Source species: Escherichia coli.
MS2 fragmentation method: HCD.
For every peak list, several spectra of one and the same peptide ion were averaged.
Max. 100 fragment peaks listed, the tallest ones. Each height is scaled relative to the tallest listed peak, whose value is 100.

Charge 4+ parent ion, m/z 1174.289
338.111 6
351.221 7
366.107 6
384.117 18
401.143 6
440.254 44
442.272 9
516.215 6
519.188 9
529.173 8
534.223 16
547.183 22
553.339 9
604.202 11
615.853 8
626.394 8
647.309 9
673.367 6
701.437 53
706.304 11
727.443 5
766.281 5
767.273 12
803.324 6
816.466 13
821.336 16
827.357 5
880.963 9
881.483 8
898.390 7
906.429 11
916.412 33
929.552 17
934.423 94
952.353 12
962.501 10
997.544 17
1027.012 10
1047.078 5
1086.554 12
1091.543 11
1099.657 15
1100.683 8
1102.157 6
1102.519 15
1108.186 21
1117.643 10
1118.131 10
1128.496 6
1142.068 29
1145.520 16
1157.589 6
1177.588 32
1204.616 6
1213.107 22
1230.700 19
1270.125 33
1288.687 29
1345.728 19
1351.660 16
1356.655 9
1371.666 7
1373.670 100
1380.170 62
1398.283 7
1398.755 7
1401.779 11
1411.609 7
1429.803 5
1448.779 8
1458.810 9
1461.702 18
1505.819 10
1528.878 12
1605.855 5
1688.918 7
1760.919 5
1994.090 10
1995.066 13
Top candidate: C[Carbamidomethyl]GEEPSVVAN[Deamidated]TVKGGDGNYGYNAATEEYGNMIDMGILDPTKVTR (prob. 65%); C[Carbamidomethyl]GEEPSVVANTVKGGDGN[Deamidated]YGYNAATEEYGNMIDMGILDPTKVTR (prob. 20%)
The peaks do not settle the modification site.
Protein match: Chaperonin GroEL (groEL, P0A6F5)
Fragment assignments, taking the likeliest candidate: y6++ (351.221) | y11++ (615.853) | y12++ (673.367) | y6+ (701.437) | y7+ (816.466) | y16++ (880.963) | y8+ (929.552) | y17++ (962.501) | y18++ (1027.012) | y19++ (1091.543) | y10+ (1099.657) | y31+++ (1108.186) | y20++ (1142.068) | y21++ (1177.588) | y22++ (1213.107) | y11+ (1230.700) | y23++ (1270.125) | y12+ (1345.728) | y24++ (1351.660) | y25-NH3++ (1371.666) | y25++ (1380.170) | y13+ (1458.810) | y26++ (1461.702) | y16+ (1760.919)